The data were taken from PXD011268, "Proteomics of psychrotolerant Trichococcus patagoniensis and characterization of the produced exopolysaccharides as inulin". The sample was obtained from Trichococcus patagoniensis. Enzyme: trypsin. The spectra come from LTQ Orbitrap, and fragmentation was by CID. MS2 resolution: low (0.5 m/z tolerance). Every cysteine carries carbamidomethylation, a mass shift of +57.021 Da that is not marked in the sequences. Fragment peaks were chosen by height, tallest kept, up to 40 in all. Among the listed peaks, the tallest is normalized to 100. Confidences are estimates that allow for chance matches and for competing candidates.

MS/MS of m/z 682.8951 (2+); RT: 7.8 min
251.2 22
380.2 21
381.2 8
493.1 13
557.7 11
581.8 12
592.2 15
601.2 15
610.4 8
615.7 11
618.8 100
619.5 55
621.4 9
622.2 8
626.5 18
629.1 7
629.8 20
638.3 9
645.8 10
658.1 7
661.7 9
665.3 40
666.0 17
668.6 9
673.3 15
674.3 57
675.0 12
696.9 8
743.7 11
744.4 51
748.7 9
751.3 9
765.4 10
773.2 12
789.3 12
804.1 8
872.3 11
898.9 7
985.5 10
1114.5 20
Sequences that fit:
* LHELKPAEGSRK | 99%
PTMs: none; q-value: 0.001; Source protein: Large ribosomal subunit protein uL15 (rplO, A0A2T5IP64); Residues: 3-14; Protein's organism: Trichococcus patagoniensis; Residues whose order the peaks leave open: P6-A7, E8-K12
Annotated peaks:
251.2: b2+
380.2: b3+
493.1: b4+
557.7: y10++
621.4: b5+
626.5: y11++
629.1: y6-H2O+
674.3: precursor-H2O++
744.4: y7+
789.3: b7+
872.3: y8+
985.5: y9+
1114.5: y10+